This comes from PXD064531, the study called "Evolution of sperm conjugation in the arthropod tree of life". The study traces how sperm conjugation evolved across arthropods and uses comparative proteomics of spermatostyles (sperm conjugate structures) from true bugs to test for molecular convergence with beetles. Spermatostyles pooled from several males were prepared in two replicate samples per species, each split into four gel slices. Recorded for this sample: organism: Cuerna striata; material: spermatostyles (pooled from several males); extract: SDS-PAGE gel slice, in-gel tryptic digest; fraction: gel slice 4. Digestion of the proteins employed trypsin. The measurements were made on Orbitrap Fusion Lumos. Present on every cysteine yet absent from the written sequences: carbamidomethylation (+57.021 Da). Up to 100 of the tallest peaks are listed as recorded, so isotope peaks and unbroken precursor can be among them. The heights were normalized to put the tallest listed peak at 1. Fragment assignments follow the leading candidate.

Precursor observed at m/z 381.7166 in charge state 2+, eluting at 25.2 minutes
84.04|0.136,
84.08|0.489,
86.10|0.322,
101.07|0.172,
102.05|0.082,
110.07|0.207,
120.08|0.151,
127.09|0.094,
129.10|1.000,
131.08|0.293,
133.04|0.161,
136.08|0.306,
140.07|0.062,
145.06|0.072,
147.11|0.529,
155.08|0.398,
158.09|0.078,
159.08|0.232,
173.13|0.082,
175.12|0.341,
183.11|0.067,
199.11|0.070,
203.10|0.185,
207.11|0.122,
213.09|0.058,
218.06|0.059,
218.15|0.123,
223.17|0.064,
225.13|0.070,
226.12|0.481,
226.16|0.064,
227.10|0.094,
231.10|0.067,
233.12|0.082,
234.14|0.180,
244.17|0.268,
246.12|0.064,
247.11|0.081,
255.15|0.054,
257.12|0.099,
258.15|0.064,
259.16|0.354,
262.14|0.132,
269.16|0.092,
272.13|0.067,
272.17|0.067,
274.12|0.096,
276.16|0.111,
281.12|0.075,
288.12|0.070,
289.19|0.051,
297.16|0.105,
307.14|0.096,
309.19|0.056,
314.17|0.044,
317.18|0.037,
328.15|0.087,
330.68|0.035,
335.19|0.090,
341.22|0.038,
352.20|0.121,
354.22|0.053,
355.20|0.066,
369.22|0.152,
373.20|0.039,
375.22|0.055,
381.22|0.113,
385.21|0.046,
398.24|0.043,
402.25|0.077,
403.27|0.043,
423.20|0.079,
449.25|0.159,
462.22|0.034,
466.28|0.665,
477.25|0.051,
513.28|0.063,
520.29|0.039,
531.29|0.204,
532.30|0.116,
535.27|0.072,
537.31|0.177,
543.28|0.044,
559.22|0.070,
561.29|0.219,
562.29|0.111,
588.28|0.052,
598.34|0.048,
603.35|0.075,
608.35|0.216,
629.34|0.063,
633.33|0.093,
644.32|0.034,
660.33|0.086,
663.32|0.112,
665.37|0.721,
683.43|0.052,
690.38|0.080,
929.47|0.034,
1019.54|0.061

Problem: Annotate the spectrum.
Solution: 175.12 (y1 +R); 272.17 (y2 +P); 369.22 (y3 +P); 466.28 (y4 +P); 537.31 (y5 +A); 269.16 (y5++); 608.35 (y6 +A); 665.37 (y7 +G); 155.08 (b2 +PG); 226.12 (b3 +A); 297.16 (b4 +A); 158.09 (y1-NH3); 255.15 (y2-NH3); 352.20 (y3-NH3); 449.25 (y4-NH3); 520.29 (y5-NH3); 127.09 (a2); 373.20 (parent-NH3++)

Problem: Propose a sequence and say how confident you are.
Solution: PGAAPPPR, 0.99